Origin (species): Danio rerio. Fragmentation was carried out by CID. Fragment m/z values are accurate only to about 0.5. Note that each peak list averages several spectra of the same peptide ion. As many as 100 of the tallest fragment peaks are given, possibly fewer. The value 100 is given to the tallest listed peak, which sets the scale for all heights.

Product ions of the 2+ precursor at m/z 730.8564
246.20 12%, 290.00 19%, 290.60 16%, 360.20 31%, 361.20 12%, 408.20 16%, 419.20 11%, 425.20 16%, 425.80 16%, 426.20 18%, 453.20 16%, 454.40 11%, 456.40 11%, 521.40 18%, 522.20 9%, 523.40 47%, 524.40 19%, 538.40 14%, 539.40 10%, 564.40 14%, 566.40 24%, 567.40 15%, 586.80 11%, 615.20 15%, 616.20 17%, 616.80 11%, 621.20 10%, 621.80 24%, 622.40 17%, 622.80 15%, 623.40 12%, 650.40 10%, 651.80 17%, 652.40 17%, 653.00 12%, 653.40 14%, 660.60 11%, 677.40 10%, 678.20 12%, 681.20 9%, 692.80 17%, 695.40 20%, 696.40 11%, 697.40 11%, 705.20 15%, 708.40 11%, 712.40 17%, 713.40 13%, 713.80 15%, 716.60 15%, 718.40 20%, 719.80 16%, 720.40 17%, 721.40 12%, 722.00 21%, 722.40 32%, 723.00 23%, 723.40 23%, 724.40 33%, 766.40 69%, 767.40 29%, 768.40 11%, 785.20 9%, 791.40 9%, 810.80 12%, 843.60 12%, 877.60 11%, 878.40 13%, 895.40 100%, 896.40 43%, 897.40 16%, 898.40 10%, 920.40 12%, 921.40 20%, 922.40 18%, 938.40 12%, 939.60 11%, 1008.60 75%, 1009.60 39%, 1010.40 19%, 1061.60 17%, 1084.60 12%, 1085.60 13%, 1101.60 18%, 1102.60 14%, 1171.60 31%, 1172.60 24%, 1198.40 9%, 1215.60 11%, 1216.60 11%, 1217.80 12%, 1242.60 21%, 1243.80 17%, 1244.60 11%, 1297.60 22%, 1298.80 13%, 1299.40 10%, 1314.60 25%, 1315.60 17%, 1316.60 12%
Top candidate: FAAYLENEYNVK
Certainty: 99%
Other possibilities: none
Mods: none; Formula: C68H97N15O21; Intensity explained: 48%; Bond coverage: 10 of 11; Order not fixed by the main ion series: F1-A2
Peak assignments:
246.20,y2
360.20,y3
523.40,y4
652.40,y5
766.40,y6
895.40,y7
1008.60,y8
1171.60,y9
1242.60,y10
621.80,y10^2
453.20,b4
566.40,b5
695.40,b6
938.40,b8
1101.60,b9
1215.60,b10
1314.60,b11
878.40,y7-NH3
677.40,b6-H2O
791.40,b7-H2O
920.40,b8-H2O
921.40,b8-NH3
1297.60,b11-NH3
425.20,a4
722.00,precursor-H2O^2
524.40,y4 13C
696.40,b6 13C
767.40,y6 13C
896.40,y7 13C
1009.60,y8 13C
1102.60,b9 13C
1172.60,y9 13C
1315.60,b11 13C